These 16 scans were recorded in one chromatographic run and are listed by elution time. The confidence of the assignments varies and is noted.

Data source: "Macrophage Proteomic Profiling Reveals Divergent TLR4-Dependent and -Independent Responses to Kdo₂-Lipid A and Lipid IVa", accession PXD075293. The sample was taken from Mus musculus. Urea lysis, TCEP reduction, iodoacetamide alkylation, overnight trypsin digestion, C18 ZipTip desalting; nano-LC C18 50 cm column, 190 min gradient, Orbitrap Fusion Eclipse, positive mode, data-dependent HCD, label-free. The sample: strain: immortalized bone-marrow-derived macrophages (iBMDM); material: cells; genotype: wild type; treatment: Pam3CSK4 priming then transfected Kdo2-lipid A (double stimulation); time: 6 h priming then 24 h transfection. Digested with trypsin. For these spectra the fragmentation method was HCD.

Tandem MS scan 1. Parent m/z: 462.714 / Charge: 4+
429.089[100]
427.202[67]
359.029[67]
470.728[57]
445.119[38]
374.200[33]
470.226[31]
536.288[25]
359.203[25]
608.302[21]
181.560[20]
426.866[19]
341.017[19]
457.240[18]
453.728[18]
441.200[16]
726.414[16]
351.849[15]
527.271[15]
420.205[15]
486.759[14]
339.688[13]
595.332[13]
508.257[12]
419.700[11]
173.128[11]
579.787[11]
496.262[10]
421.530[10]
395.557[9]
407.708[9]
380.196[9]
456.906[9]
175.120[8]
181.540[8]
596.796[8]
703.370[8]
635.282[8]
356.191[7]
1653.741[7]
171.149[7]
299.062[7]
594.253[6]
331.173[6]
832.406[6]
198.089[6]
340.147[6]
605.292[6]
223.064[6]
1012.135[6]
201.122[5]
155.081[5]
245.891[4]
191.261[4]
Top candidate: HELQANC[Carbamidomethyl]YEEVK[Carbamidomethyl]DR
Conf.: 0.20
Other possibilities: HELQANC[Carbamidomethyl]YEE[Carbamidomethyl]VKDR (0.10); HELQANC[Carbamidomethyl]YEEVKD[Carbamidomethyl]R (0.05)
Neutral mass: 1846.827 Da
Marked peaks (first sequence): {"175.12": "y1", "703.37": "y5", "832.41": "y6", "635.28": "y9++", "380.20": "b3", "508.26": "b4", "407.71": "y6-H2O++"}

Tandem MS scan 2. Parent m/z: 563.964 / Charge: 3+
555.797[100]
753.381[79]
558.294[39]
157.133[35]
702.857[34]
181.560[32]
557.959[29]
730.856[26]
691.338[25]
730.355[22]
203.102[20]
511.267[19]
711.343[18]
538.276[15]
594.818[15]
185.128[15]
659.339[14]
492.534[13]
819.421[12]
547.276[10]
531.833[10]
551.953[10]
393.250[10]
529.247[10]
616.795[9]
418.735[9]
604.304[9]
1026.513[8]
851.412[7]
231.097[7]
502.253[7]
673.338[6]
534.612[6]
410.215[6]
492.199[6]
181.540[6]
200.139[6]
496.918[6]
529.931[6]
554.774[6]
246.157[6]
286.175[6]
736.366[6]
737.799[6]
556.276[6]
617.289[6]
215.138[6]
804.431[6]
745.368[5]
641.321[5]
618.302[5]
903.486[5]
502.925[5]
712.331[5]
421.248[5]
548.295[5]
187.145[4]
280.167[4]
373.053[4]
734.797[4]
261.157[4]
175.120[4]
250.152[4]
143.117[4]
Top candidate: ALTSELANARDESK[Carbamidomethyl]K
Conf.: 0.35
Other possibilities: ALTSELANARDE[Carbamidomethyl]SKK (0.20); ALTSELANARDESKK[Carbamidomethyl] (0.15); ALTSELANARD[Carbamidomethyl]ESKK (0.05)
Neutral mass: 1688.870 Da
Marked peaks (first sequence): {"548.30": "y4", "819.42": "y6", "410.22": "y6++", "538.28": "y9++", "594.82": "y10++", "659.34": "y11++", "702.86": "y12++", "753.38": "y13++", "185.13": "b2", "286.18": "b3", "502.25": "b5", "157.13": "a2", "557.96": "parent-H2O+++", "558.29": "parent-NH3+++"}

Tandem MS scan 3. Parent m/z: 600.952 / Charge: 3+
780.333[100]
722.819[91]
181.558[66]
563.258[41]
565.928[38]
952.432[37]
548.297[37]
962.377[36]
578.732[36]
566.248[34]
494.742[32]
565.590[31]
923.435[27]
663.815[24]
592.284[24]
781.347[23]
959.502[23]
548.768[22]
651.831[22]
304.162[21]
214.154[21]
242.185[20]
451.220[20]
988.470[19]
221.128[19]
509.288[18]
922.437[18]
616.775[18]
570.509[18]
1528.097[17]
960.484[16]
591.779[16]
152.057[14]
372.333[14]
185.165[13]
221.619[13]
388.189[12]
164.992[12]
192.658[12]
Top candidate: IKDPDAAKPEDW[Oxidation]DER
Conf.: 0.25
Other possibilities: IKDPDAAKP[Oxidation]EDWDER (0.15)
Neutral mass: 1799.834 Da
Marked peaks (first sequence): {"304.16": "y2", "962.38": "y7", "616.78": "y10++", "722.82": "y12++", "780.33": "y13++", "563.26": "y14+++", "242.19": "b2"}

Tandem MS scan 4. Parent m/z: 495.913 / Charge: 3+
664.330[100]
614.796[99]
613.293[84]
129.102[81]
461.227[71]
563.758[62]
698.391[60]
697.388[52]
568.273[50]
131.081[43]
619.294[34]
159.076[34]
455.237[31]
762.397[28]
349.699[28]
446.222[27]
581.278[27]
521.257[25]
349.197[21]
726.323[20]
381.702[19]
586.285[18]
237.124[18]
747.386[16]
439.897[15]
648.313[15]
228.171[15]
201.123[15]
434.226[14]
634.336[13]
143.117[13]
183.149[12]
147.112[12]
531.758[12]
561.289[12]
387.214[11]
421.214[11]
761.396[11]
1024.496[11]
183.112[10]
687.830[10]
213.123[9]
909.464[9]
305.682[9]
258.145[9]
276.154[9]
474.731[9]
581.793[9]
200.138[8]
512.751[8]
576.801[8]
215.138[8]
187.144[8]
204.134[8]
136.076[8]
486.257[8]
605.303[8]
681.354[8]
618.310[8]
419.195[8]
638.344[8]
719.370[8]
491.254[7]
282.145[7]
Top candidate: SAVGFDYKGE[Carbamidomethyl]VEK
Conf.: 0.40
Other possibilities: SAVGFDYK[Carbamidomethyl]GEVEK (0.30)
Neutral mass: 1484.717 Da
Marked peaks (first sequence): {"147.11": "y1", "276.15": "y2", "561.29": "y4", "618.31": "y5", "909.46": "y7", "455.24": "y7++", "1024.50": "y8", "512.75": "y8++", "586.29": "y9++", "614.80": "y10++", "664.33": "y11++", "159.08": "b2", "258.15": "b3", "129.10": "y1-H2O", "131.08": "a2", "419.20": "internal VGFD", "136.08": "imm. Y"}

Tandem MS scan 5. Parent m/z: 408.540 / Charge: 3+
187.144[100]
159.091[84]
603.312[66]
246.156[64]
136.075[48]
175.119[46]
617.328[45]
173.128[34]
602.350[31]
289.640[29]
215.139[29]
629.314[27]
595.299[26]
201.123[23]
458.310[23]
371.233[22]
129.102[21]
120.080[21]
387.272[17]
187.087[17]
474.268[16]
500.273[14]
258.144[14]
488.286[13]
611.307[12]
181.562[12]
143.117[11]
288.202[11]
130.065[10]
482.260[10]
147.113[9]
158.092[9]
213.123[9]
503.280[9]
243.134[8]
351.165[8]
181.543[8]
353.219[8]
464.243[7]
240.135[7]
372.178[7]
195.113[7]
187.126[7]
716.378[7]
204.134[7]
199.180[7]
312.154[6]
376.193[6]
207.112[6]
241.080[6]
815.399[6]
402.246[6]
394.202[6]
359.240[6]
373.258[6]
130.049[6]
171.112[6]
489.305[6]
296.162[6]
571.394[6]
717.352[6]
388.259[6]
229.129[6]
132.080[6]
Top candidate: KELEEWYAR
Conf.: 0.99
Other possibilities: n/a
PTMs: none; Neutral mass: 1222.598 Da
Marked peaks: {"175.12": "y1", "246.16": "y2", "595.30": "y4", "258.14": "b2", "371.23": "b3", "500.27": "b4", "629.31": "b5", "815.40": "b6", "158.09": "y1-NH3", "229.13": "y2-NH3", "289.64": "y4-NH3++", "240.14": "b2-H2O", "353.22": "b3-H2O", "482.26": "b4-H2O", "611.31": "b5-H2O", "372.18": "internal ELE", "136.08": "imm. Y", "159.09": "imm. W"}

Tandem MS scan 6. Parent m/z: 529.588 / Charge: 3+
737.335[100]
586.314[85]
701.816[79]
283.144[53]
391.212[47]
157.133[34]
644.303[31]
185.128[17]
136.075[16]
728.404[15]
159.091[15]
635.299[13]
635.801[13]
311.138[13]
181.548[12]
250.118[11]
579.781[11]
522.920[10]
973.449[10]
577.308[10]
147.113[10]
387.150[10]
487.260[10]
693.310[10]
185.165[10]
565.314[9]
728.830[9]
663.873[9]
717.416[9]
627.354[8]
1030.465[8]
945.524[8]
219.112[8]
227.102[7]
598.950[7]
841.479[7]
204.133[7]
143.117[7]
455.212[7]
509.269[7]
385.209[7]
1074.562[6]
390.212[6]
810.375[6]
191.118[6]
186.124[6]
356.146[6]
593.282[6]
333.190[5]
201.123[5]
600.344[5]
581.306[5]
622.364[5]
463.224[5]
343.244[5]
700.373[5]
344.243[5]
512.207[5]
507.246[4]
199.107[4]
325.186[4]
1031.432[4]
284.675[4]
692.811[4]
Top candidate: IADEK[Carbamidomethyl]YNDTFWK
Conf.: 0.60
Other possibilities: n/a
Neutral mass: 1585.742 Da
Marked peaks: {"147.11": "y1", "333.19": "y2", "581.31": "y4", "810.38": "y6", "973.45": "y7", "579.78": "y8++", "644.30": "y9++", "701.82": "y10++", "737.34": "y11++", "185.13": "b2", "635.30": "y9-H2O++", "692.81": "y10-H2O++", "157.13": "a2", "136.08": "imm. Y", "159.09": "imm. W", "635.80": "y9-H2O++ 13C"}

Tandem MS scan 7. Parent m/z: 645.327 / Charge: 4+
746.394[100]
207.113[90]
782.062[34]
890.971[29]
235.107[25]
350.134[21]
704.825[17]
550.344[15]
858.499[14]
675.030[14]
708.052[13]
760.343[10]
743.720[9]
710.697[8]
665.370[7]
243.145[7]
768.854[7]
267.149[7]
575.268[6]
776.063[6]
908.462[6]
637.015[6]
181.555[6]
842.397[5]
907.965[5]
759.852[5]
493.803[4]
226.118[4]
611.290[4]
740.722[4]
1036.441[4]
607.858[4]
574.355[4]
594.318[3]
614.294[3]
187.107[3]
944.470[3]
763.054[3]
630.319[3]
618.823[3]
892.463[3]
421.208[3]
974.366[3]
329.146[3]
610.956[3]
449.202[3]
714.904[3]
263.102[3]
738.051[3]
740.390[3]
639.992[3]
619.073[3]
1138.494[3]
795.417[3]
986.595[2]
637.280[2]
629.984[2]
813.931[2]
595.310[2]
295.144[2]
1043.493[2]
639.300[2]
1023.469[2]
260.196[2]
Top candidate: SFDVNKP[Oxidation]GC[Carbamidomethyl]EVDDLKGGVAGGSILK
Conf.: 0.70
Other possibilities: n/a
Neutral mass: 2577.279 Da
Marked peaks: {"260.20": "y2", "574.36": "y6", "858.50": "y10", "986.60": "y11", "493.80": "y11++", "550.34": "y12++", "607.86": "y13++", "665.37": "y14++", "714.90": "y15++", "944.47": "y19++", "629.98": "y19+++", "710.70": "y21+++", "743.72": "y22+++", "782.06": "y23+++", "235.11": "b2", "350.13": "b3", "449.20": "b4", "207.11": "a2", "421.21": "a4", "243.15": "internal NK", "263.10": "internal FD", "329.15": "internal DVN", "630.32": "y19+++ 13C"}

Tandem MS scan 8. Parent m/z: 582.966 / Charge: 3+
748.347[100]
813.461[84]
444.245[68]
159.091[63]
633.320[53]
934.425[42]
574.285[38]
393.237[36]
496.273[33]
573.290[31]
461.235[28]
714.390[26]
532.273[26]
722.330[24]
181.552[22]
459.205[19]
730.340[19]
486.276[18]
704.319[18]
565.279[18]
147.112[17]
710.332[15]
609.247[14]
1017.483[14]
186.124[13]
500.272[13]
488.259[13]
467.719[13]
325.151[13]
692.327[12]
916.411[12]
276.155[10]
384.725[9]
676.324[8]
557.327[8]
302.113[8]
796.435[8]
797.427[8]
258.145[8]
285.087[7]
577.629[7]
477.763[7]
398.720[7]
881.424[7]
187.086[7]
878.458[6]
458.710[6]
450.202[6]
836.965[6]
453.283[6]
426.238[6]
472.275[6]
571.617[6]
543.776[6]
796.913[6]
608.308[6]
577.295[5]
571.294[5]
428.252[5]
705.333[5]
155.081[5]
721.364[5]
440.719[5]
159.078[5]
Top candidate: GPIK[Carbamidomethyl]FNVWDTAGQEK
Conf.: 0.70
Other possibilities: n/a
Neutral mass: 1745.876 Da
Marked peaks: {"147.11": "y1", "276.16": "y2", "461.24": "y4", "532.27": "y5", "633.32": "y6", "748.35": "y7", "934.43": "y8", "467.72": "y8++", "796.91": "y13++", "155.08": "b2", "453.28": "b4", "714.39": "b6", "813.46": "b7", "500.27": "b8++", "608.31": "b10++", "258.15": "y2-H2O", "730.34": "y7-H2O", "916.41": "y8-H2O", "458.71": "y8-H2O++", "459.21": "y8-NH3++", "796.44": "b7-NH3", "398.72": "b7-NH3++", "577.30": "parent-NH3+++", "302.11": "internal WD", "159.09": "imm. W", "577.63": "parent-NH3+++ 13C"}

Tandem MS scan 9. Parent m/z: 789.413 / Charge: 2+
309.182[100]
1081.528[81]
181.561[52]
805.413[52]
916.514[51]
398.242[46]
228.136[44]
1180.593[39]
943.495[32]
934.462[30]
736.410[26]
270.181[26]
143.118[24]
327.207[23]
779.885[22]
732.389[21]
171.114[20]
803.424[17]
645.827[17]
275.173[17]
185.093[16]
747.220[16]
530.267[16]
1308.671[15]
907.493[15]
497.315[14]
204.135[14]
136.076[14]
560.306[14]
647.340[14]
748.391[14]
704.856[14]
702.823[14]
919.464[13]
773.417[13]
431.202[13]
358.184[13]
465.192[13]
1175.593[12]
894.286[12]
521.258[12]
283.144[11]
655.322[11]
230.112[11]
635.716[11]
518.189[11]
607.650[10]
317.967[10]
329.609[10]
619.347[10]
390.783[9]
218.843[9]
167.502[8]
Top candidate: not identified
Neutral mass: 1576.811 Da

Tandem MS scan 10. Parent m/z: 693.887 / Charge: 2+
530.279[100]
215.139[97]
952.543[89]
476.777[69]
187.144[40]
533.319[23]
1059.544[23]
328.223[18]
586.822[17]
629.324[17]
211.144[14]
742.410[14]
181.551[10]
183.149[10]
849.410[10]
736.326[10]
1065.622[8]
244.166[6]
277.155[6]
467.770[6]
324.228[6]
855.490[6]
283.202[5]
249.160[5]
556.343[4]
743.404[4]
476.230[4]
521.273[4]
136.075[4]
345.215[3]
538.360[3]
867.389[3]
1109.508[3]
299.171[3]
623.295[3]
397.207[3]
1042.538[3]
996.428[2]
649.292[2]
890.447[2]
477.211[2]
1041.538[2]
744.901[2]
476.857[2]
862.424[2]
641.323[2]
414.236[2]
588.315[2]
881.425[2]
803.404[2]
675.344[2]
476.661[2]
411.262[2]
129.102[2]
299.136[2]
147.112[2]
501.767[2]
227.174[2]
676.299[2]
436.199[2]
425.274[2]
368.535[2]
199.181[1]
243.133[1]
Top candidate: no confident match
Neutral mass: 1385.759 Da

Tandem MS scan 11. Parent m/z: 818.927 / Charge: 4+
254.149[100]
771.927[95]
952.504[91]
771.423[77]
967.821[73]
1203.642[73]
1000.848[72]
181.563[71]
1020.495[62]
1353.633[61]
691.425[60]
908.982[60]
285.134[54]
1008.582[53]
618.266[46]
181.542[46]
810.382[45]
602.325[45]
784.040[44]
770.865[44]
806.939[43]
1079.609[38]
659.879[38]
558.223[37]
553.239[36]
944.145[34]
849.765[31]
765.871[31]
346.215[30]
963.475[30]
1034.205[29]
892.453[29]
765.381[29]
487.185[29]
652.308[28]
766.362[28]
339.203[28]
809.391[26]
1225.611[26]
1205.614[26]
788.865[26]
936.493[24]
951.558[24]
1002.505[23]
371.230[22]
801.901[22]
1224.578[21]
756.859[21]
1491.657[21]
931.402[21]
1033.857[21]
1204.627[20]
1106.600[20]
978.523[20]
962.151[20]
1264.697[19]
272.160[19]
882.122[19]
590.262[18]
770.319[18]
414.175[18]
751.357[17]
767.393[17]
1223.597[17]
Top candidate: ATVVASVVHQDNFSGFAPLQPQSAEPPPRPK with an M+1 precursor
Conf.: 0.90
Other possibilities: n/a
PTMs: none; Neutral mass: 3271.679 Da (M+1 peak)
Marked peaks: {"691.43": "y6", "346.22": "y6++", "978.52": "y9", "1106.60": "y10", "1203.64": "y11", "602.33": "y11++", "771.42": "y14++", "806.94": "y15++", "908.98": "y17++", "952.50": "y18++", "882.12": "y24+++", "944.15": "y26+++", "967.82": "y27+++", "1000.85": "y28+++", "1033.86": "y29+++", "272.16": "b3", "371.23": "b4", "254.15": "b3-H2O", "339.20": "internal PLQ", "771.93": "y14++ 13C"}

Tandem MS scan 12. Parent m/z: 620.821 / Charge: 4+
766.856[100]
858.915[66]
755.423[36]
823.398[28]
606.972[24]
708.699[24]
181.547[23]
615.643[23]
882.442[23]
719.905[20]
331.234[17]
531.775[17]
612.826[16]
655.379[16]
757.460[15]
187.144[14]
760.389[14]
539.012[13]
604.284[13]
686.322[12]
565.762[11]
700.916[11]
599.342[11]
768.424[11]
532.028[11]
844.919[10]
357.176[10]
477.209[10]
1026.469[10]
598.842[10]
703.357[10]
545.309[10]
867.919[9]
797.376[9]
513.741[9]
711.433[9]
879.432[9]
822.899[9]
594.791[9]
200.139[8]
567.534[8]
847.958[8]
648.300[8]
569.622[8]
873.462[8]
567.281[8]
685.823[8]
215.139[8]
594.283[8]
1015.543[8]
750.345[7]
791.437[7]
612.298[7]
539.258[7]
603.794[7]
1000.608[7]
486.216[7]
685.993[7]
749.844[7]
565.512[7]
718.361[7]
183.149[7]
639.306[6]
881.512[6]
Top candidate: QDLPNAM[Oxidation]NAAEITDK[Carbamidomethyl]LGLHSLR
Conf.: 0.15
Other possibilities: QDLPNAM[Oxidation]NAAEITDKLGLH[Carbamidomethyl]SLR (0.15); QDLPNAM[Oxidation]NAAEITD[Carbamidomethyl]KLGLHSLR (0.05)
Neutral mass: 2479.255 Da
Marked peaks (first sequence): {"598.84": "y10++", "655.38": "y11++", "719.91": "y12++", "755.42": "y13++", "847.96": "y15++", "708.70": "y19+++", "531.78": "y19++++", "357.18": "b3", "639.31": "b6", "532.03": "y19++++ 13C", "599.34": "y10++ 13C"}

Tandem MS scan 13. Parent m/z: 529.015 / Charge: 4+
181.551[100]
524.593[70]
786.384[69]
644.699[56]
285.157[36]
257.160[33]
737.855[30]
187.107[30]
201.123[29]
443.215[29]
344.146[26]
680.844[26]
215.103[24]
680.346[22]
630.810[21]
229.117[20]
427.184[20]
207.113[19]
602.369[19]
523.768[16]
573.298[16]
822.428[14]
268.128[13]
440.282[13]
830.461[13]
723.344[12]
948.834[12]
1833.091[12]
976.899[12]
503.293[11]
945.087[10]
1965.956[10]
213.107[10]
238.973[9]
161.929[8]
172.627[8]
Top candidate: VDIDVPDVDVH[Carbamidomethyl]GPDWHLK
Conf.: 0.15
Other possibilities: VDIDVPDVDVHGPDWH[Carbamidomethyl]LK (0.15); VDIDVPDVDVHGPD[Carbamidomethyl]WHLK (0.05)
Neutral mass: 2112.031 Da
Marked peaks (first sequence): {"523.77": "y8++", "573.30": "y9++", "630.81": "y10++", "680.35": "y11++", "737.86": "y12++", "786.38": "y13++", "524.59": "y13+++", "215.10": "b2", "443.22": "b4", "187.11": "a2", "344.15": "internal DID", "427.18": "internal DVPD", "680.84": "y11++ 13C"}

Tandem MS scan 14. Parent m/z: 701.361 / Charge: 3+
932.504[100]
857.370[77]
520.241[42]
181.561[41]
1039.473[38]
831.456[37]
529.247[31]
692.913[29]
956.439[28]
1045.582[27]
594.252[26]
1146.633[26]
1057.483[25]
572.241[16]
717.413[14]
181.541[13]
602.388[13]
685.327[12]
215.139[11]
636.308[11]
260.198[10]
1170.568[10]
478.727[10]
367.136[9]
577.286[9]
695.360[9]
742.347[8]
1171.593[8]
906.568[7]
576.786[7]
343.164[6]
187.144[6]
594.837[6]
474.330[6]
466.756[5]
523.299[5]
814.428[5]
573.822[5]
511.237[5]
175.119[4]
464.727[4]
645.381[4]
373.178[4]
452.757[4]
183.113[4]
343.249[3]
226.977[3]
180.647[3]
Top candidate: M[Oxidation]LVD[Dehydrated]DIGDVTITNDGATILK
Conf.: 0.70
Other possibilities: M[Oxidation]LVDD[Dehydrated]IGDVTITNDGATILK (0.15)
Neutral mass: 2101.061 Da
Marked peaks (first sequence): {"260.20": "y2", "187.14": "y3++", "474.33": "y4", "602.39": "y6", "717.41": "y7", "831.46": "y8", "932.50": "y9", "466.76": "y9++", "1045.58": "y10", "523.30": "y10++", "1146.63": "y11", "573.82": "y11++", "572.24": "b5", "685.33": "b6", "742.35": "b7", "857.37": "b8", "956.44": "b9", "1057.48": "b10", "1170.57": "b11", "814.43": "y8-NH3", "1039.47": "b10-H2O", "695.36": "parent-H2O+++", "215.14": "internal TI"}

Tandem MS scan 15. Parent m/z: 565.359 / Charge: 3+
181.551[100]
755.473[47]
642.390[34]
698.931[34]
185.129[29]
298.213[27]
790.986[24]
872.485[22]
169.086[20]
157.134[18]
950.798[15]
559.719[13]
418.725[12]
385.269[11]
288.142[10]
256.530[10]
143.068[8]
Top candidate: LALLALVKPEVWTLK
Conf.: 0.90
Other possibilities: n/a
PTMs: none; Neutral mass: 1693.055 Da
Marked peaks: {"872.49": "y7", "642.39": "y11++", "698.93": "y12++", "755.47": "y13++", "790.99": "y14++", "185.13": "b2", "298.21": "b3", "157.13": "a2"}

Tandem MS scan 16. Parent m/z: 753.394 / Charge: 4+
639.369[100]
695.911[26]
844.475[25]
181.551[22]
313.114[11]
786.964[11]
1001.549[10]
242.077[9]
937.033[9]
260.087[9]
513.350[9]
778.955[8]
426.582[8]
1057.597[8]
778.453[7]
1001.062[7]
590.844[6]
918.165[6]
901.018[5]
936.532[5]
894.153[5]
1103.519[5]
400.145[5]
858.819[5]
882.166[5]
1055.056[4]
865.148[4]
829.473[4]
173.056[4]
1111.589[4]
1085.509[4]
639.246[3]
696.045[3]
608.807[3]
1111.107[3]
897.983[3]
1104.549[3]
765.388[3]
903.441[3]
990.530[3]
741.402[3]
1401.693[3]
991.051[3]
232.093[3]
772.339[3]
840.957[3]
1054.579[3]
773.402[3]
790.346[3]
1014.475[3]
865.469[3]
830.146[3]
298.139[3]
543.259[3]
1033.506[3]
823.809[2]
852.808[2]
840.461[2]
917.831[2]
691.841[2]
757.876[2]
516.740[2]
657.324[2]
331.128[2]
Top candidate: not identified
Neutral mass: 3009.547 Da